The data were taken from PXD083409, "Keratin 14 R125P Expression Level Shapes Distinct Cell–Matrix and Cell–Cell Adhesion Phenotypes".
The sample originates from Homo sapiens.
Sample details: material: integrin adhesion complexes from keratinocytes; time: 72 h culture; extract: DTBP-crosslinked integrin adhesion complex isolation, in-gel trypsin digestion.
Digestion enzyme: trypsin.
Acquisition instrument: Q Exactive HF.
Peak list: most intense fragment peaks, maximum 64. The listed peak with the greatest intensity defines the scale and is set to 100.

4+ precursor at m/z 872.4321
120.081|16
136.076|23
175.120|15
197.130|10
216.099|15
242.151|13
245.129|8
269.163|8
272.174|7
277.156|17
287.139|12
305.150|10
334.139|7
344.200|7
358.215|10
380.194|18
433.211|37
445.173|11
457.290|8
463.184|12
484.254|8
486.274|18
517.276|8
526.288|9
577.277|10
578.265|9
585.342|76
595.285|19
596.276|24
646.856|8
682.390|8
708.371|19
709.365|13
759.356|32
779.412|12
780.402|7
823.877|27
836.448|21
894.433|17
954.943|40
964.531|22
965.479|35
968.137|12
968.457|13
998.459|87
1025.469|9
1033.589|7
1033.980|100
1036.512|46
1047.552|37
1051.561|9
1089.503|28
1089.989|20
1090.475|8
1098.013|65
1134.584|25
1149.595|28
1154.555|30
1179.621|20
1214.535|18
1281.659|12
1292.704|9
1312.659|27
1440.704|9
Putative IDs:
* VPFLQPPGQSQLQASYVEFRPSQGCSPGYYR 0.95
Modified residues: none; Share of listed intensity explained: 58%; Backbone bonds with an ion: 15 of 30; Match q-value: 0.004; Protein: Isoform 1 of Laminin subunit alpha-3 (LAMA3, Q16787-1); Species: Homo sapiens; Observed mass: 3485.699 Da
Fragment ions: 120.081 (imm(F)), 136.076 (imm(Y)), 175.120 (y1), 197.130 (b2), 216.099 (int(QS)), 242.151 (int(LQ)), 245.129 (int(PF)), 287.139 (int(QAS)), 344.200 (b3), 358.215 (int(PFL)), 380.194 (int(QPPG)), 486.274 (int(PFLQ)), 585.342 (b5), 595.285 (int(PPGQSQ)), 682.390 (b6), 759.356 (y13++), 823.877 (y14++), 954.943 (y16++), 964.531 (b9), 968.137 (y26+++), 998.459 (y17++), 1025.469 (y18-NH3++), 1033.980 (y18++), 1051.561 (b10), 1089.503 (y19-NH3++), 1098.013 (y19++), 1154.555 (y20++), 1179.621 (b11), 1214.535 (y11), 1292.704 (b12)